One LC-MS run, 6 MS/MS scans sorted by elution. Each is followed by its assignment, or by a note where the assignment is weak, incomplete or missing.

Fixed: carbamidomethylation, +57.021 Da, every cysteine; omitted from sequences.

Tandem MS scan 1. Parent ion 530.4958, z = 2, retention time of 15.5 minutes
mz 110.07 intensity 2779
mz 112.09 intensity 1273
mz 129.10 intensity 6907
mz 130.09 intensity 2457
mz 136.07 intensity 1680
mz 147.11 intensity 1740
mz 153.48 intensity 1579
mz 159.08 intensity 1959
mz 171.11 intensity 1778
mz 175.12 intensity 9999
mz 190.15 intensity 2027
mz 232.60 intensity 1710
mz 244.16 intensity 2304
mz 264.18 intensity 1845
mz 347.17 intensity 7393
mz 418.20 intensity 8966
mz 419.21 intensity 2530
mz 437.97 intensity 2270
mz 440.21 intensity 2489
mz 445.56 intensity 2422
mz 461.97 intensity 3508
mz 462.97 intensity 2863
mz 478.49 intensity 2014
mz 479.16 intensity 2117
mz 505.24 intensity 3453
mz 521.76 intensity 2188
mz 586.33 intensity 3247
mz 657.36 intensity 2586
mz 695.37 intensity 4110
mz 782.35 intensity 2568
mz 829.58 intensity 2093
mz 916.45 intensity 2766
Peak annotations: nothing assigned
Putative peptide: no confident match

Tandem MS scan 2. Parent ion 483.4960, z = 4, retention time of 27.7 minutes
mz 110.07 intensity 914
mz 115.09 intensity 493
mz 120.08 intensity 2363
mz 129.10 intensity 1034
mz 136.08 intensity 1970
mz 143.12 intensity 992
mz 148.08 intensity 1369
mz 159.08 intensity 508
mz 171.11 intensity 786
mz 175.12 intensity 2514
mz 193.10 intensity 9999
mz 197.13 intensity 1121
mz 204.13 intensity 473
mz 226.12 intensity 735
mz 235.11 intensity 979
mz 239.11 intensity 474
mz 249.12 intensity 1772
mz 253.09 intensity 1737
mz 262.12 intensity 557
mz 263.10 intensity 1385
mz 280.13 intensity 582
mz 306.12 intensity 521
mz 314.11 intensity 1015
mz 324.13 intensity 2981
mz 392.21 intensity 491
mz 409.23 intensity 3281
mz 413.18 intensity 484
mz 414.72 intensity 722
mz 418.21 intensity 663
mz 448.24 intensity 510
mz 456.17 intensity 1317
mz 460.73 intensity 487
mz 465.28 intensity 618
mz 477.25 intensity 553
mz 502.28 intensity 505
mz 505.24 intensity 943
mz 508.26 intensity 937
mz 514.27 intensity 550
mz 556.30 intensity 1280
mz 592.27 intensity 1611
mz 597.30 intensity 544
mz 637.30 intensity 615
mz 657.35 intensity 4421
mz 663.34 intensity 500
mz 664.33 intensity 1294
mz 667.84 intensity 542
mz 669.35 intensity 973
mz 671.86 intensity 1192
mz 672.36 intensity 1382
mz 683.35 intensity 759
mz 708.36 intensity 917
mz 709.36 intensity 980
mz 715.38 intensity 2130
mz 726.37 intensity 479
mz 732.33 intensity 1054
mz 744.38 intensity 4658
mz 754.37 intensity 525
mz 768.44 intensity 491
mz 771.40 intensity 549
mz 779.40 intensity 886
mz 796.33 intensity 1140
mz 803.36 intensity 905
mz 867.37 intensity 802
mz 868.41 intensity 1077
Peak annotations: 175.12 [y1], 502.28 [y8 2+], 671.86 [y11 2+], 448.24 [y11 3+], 715.38 [y12 2+], 477.25 [y12 3+], 779.40 [y13 2+], 663.34 [y11-NH3 2+], 249.12 [a2], 110.07 [immonium H], 120.08 [immonium F], 672.36 [y11 2+ iso1]
Putative peptide: FEPQSPNQHVNPQRPR
Estimated confidence: 65%
Close rivals: anything else (35%)

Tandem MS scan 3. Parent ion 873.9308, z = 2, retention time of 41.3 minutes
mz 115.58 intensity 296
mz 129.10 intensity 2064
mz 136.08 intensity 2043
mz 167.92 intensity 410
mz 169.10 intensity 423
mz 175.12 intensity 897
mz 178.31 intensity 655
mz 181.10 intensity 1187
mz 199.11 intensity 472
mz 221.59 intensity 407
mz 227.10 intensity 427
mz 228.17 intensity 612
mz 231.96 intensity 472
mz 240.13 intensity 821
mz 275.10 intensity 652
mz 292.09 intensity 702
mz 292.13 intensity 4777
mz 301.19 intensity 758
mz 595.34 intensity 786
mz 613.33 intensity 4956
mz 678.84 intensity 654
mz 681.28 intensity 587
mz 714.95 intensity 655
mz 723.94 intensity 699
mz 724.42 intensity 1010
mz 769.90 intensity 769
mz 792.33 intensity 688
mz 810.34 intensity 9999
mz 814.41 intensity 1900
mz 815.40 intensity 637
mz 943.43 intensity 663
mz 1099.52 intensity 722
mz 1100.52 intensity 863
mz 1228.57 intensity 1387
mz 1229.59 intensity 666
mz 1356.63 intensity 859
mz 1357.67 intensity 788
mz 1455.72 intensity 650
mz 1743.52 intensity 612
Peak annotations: 301.19 [y3], 613.33 [y6], 1099.52 [y10], 1228.57 [y11], 1455.72 [y13], 292.13 [b2], 129.10 [y1-H2O], 275.10 [b2-NH3], 136.08 [immonium Y], 1100.52 [y10 iso1]
Putative peptide: YQVKEDEEIPTNGPK
Estimated confidence: 90%
Calculated monoisotopic mass: 1745.8472 Da
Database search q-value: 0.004

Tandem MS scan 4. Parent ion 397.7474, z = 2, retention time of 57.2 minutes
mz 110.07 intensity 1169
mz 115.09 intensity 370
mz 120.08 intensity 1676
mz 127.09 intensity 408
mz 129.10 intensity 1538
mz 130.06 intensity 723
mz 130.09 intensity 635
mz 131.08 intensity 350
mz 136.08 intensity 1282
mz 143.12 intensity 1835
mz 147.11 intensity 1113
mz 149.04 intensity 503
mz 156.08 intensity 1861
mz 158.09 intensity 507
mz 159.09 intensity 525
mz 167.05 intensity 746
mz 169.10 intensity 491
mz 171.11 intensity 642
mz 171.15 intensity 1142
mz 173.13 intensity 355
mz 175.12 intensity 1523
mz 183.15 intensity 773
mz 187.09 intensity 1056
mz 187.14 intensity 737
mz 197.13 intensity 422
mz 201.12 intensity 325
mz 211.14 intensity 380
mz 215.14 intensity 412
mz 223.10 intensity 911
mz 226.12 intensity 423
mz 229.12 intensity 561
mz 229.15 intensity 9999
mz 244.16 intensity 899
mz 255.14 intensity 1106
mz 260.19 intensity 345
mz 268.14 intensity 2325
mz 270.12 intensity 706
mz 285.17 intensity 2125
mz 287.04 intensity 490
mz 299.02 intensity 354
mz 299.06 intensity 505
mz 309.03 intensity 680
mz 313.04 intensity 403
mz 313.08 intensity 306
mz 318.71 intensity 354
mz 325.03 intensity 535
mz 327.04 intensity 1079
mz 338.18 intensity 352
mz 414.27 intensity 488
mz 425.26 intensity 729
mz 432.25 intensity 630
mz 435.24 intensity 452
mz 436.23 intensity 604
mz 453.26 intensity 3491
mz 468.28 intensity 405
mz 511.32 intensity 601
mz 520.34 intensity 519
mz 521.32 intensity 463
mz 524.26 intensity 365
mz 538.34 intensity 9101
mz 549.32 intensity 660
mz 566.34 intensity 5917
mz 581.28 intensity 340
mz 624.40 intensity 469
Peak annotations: nothing assigned
Putative peptide: none found

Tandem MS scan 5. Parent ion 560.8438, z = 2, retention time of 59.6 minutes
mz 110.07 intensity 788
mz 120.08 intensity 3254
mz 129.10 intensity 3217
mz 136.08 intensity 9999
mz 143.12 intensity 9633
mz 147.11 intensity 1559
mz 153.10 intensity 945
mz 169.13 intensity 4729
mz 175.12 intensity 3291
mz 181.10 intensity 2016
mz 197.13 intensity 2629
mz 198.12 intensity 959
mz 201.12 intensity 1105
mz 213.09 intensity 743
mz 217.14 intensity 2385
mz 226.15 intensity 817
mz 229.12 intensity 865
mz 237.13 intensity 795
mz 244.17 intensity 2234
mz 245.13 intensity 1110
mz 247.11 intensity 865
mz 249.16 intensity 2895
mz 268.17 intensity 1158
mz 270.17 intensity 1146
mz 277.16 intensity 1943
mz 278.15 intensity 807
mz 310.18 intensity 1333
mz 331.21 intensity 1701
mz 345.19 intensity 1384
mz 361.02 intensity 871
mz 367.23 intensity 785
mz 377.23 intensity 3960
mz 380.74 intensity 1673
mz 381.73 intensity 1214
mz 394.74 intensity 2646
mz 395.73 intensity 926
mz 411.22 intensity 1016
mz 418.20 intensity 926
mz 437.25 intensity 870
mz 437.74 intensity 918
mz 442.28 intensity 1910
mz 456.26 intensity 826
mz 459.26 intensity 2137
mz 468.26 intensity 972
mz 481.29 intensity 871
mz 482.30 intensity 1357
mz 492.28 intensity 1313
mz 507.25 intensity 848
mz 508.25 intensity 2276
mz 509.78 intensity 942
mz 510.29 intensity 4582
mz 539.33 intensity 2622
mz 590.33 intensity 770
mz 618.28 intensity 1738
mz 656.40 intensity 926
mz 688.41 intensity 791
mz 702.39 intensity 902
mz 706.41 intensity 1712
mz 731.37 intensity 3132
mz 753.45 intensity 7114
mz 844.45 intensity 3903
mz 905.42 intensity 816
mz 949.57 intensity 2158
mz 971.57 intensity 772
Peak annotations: nothing assigned
Putative peptide: unidentified

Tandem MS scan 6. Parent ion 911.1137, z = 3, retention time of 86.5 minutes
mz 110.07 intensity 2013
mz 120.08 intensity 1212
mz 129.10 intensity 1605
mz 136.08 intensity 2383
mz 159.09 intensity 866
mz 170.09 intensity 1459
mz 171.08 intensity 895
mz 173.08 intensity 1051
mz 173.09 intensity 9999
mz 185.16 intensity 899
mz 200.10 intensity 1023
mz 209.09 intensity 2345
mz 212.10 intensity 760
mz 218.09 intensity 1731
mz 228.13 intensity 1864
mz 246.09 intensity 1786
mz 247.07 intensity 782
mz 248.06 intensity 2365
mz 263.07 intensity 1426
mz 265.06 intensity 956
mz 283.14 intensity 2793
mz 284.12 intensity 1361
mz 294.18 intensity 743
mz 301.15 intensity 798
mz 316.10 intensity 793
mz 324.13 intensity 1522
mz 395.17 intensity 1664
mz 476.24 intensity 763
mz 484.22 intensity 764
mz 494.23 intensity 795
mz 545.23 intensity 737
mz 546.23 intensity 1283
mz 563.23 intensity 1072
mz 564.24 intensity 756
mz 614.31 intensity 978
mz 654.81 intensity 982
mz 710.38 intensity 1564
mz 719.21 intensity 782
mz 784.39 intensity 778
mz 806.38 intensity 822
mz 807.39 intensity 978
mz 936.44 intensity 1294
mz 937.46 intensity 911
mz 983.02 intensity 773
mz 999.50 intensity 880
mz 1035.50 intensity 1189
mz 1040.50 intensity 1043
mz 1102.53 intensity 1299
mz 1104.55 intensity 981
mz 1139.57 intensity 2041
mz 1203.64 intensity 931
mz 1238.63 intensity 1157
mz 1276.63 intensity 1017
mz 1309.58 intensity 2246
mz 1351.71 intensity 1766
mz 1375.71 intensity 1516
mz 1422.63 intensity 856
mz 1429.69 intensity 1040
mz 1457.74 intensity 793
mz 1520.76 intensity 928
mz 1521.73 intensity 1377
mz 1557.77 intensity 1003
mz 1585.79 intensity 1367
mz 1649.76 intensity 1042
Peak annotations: nothing assigned
Putative peptide: no confident match

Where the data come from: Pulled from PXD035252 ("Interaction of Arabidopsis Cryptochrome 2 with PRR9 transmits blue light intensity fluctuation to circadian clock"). organism=Arabidopsis thaliana. The study asks how blue light intensity reaches the Arabidopsis circadian clock, showing that CRY2 binds the clock protein PRR9 and limits its phosphorylation. Immunoprecipitation-mass spectrometry of PRR9-GFP from blue-light-exposed transgenic seedlings, in biological replicates, was used to map in vivo PRR9 phosphorylation sites. Two-week-old PRR9:PRR9-GFP seedlings, 5 h blue light; GFP-Trap immunoprecipitation, on-bead trypsin digestion; 20 cm EASY-Spray C18 nanoLC, 75 min gradient; Orbitrap Fusion Lumos DDA with HCD; Proteome Discoverer 2.4 with phosphorylation as variable modification. Recorded for this sample: genotype: PRR9:PRR9-GFP transgenic; material: seedlings; treatment: blue light 40 µmol m-2 s-1; time: 5 h blue light from ZT0 (ZT5); medium: MS medium with 3% sucrose; extract: GFP-Trap immunoprecipitation of PRR9-GFP, on-bead trypsin digest. The proteins underwent trypsin digestion. The instrument in this experiment was Orbitrap Fusion Lumos; ions were fragmented by HCD.